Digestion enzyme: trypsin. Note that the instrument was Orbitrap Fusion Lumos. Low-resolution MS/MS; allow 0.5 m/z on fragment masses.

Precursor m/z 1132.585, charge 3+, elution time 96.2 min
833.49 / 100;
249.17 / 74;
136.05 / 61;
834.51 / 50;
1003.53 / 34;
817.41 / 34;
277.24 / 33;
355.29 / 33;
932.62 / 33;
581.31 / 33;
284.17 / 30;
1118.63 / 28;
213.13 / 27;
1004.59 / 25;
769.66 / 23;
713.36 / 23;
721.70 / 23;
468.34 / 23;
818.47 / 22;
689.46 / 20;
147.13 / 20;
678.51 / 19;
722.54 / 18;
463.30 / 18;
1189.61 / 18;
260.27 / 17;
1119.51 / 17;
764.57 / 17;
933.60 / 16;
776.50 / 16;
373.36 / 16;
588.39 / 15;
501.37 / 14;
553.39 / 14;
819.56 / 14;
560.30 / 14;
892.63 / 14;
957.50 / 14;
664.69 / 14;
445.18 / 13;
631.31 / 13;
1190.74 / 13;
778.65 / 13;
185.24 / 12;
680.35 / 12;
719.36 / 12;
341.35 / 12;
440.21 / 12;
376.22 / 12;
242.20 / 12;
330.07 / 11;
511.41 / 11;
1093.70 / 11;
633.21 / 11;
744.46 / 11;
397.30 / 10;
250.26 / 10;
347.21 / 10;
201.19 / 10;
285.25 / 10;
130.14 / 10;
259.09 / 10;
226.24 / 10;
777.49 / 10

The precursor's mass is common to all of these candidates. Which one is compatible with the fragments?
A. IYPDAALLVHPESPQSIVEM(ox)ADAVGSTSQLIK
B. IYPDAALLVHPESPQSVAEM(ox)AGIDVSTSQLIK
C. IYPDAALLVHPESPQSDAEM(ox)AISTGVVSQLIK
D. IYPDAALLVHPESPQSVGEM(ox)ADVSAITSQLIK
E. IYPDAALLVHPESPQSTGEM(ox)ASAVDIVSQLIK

Answer A: IYPDAALLVHPESPQSIVEM(ox)ADAVGSTSQLIK. Matched b and y fragment ions: 18 for A, 16 for B, 12 for C, 13 for D and 13 for E.

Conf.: 0.99
Ions assigned:
* 130.14 = y1-NH3
* 136.05 = imm Y
* 147.13 = y1
* 242.20 = y2-H2O
* 249.17 = a2
* 260.27 = y2
* 277.24 = b2
* 355.29 = y3-H2O
* 373.36 = y3
* 501.37 = y4
* 560.30 = b5
* 588.39 = y5
* 631.31 = b6
* 689.46 = y6
* 744.46 = b7
* 776.50 = y7
* 777.49 = y7 M+1
* 833.49 = y8
* 834.51 = y8 M+1
* 932.62 = y9
* 933.60 = y9 M+1
* 1003.53 = y10
* 1004.59 = y10 M+1
* 1093.70 = b10
* 1118.63 = y11
* 1119.51 = y11 M+1
* 1189.61 = y12